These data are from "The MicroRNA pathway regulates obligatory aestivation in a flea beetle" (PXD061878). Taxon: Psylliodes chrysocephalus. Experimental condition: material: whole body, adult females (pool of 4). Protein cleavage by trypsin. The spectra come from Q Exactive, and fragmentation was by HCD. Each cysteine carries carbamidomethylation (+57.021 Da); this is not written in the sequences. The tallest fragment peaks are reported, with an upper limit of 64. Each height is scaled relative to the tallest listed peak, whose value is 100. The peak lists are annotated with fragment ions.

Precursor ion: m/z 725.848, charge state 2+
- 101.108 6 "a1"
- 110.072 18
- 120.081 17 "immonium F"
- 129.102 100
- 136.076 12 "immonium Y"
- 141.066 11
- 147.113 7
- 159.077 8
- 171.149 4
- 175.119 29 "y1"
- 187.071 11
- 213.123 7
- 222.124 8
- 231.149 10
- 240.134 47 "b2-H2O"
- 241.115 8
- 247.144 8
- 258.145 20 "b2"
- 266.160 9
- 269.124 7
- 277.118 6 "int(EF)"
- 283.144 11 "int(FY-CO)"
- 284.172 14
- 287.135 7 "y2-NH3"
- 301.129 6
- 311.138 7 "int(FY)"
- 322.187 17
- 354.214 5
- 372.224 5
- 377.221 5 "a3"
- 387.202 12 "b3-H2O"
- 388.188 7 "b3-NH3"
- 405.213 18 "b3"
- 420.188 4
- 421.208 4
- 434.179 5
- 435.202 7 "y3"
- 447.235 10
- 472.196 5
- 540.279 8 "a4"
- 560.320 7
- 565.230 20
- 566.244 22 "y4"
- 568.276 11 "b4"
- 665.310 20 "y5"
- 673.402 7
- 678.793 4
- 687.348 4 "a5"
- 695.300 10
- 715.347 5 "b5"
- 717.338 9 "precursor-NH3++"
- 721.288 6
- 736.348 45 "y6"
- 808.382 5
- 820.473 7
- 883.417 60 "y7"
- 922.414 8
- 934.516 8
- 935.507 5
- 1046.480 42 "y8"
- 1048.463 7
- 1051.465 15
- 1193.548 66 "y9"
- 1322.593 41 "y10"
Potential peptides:
* KEFYFAVMMER: 0.99
Mods: none
Bonds covered: 9 of 10
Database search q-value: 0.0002
Species: Psylliodes chrysocephalus
Precursor neutral mass: 1449.681 Da
Order not shown by the fragments: M9-E10